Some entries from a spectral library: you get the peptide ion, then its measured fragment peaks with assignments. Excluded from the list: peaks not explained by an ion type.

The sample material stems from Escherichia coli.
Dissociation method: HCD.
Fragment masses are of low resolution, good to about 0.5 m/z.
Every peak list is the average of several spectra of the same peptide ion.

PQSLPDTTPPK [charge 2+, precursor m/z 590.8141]
```text
129.0=13 y1-H2O
147.2=8 y1
198.2=20 a2
226.1=39 b2
244.1=20 y2
295.1=7 b3-H2O
313.1=23 b3
323.3=8 y3-H2O
341.2=100 y3
398.3=10 a4
408.3=12 b4-H2O
426.3=10 b4
543.4=13 y5
658.4=6 y6
755.4=81 y7
756.4=10 y7 isotope
822.5=8 b8-H2O
868.6=12 y8
955.5=73 y9
956.5=25 y9 isotope
1066.6=20 y10-NH3
1083.5=15 y10
```
Posterior probability: 99%

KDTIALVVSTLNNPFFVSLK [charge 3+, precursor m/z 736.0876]
```text
347.3=19 y3
371.0=37 y6 2+ or b7 2+
419.5=21 y7 2+
446.3=14 y4
529.3=14 b5
593.4=14 y5
642.5=39 b6
740.4=17 y6
741.5=92 b7
837.5=100 y7
838.5=40 y7 isotope
840.6=32 b8
951.7=26 y8
1065.5=41 y9
1066.7=34 y9 isotope
1178.9=13 y10
1255.7=16 b12
1279.6=13 y11
1366.7=32 y12
```
Posterior probability: 99%